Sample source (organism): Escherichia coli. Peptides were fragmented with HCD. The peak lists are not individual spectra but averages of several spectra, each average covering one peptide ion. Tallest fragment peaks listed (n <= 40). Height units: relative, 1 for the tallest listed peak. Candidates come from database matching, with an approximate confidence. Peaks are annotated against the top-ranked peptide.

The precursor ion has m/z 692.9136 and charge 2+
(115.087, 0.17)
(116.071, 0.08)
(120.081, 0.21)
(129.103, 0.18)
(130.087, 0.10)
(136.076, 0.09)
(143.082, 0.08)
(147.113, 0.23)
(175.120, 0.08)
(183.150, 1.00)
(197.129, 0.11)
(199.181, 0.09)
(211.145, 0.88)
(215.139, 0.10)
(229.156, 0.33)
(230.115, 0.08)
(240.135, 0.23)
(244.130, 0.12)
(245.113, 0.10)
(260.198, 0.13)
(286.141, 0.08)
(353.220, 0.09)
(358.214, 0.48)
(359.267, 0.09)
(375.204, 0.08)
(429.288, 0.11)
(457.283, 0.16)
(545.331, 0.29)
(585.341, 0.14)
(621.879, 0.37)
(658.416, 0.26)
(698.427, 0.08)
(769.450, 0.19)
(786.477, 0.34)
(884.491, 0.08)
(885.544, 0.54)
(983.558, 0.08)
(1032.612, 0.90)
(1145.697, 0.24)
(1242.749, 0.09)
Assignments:
ion	m/z
y1	147.113
y2	260.198
y3	359.267
y5	545.331
y6	658.416
y7	786.477
y8	885.544
y9	1032.612
y10	1145.697
y11	1242.749
y11++	621.879
b1	143.082
b2	240.135
b3	353.220
y1-H2O	129.103
y1-NH3	130.087
y7-NH3	769.450
a1	115.087
internal-PL-CO	183.150
internal-PL	211.145
internal-GEV	286.141
internal-PLF	358.214
internal-FVQ	375.204
internal-PLFV	457.283
internal-PLFVQ	585.341
internal-PLFVQI	698.427
imm(F)	120.081
Candidates, best first:
#1 [+43.0058]-VPLFVQIGEVIK: 0.99
PTMs: carbamylation on the N-terminus
Protein: Elongation factor P (efp, P0A6N4)
Protein positions: 164-175
Organism: Escherichia coli
Order not shown by the fragments: G8-E9